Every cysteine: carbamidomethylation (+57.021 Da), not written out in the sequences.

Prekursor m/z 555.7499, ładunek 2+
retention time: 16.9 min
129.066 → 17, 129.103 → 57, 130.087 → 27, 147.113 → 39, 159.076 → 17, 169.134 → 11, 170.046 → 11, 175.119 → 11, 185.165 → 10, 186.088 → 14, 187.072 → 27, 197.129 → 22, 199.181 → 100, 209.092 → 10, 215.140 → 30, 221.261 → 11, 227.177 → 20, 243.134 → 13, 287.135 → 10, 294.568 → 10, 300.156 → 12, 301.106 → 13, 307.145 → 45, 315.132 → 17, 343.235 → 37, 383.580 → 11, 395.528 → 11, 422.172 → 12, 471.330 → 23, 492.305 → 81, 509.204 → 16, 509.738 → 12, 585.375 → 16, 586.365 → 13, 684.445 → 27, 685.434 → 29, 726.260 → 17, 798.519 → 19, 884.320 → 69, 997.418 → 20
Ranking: {"ILGTGCSN(deam)CK": "high"}
Modified residues: deamidation on N8 | Molecular formula: C43H75N13O17S2 | Monoisotopic mass: 1109.4845 Da | Precursor mass error: +0.6 ppm | Explained intensity: 44% | Residues the ladder does not order: G3-T4, G5-C6
Identified fragments:
m/z 199.181: a2
m/z 884.320: y8
m/z 129.103: y1-18
m/z 307.145: y2
m/z 147.113: y1
m/z 130.087: y1-17
m/z 227.177: b2
m/z 997.418: y9
m/z 726.260: y6
m/z 509.204: y4
m/z 422.172: y3

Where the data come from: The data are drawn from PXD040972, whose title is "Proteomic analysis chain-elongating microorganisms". The proteins underwent trypsin digestion. The instrument was Q Exactive, and the fragmentation method was HCD.